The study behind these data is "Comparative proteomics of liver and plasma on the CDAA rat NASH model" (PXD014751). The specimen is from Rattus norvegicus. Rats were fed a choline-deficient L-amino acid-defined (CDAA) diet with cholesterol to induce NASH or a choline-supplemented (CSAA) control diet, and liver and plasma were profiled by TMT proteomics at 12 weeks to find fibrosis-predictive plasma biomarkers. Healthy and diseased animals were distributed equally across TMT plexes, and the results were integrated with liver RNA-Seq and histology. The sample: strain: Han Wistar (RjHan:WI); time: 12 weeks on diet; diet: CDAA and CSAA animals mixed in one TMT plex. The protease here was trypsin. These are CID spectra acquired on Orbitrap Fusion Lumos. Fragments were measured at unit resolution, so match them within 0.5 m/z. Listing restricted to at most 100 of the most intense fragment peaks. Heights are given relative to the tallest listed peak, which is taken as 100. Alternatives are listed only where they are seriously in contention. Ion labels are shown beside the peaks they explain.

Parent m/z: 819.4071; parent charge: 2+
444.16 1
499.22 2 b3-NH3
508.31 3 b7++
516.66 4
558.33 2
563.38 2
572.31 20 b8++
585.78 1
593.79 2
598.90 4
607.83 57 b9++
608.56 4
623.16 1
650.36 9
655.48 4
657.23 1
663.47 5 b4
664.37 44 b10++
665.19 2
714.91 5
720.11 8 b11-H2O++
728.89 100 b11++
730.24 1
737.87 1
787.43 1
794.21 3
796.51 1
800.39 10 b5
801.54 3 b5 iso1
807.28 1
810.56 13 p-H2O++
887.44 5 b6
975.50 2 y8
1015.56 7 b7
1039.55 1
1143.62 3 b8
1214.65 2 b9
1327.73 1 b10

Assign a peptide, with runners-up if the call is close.
(tmt)-QGTFHSQQALEY, high

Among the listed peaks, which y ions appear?
y8.

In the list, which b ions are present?
b4, b5, b6, b7, b8, b9, b10 and b11.

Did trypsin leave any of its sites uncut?
No site was missed.